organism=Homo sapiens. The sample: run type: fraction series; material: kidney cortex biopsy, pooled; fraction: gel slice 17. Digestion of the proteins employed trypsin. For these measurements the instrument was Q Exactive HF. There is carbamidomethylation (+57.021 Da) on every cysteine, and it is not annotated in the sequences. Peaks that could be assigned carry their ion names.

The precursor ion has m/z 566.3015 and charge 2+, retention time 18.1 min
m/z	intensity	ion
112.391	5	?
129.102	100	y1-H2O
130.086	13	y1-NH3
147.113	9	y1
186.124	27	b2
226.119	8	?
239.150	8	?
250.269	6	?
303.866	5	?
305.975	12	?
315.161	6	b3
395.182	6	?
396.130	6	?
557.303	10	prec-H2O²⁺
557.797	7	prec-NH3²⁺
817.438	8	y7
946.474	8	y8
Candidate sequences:
* GKEADKEINK: 0.70
Observed mass: 1130.588 Da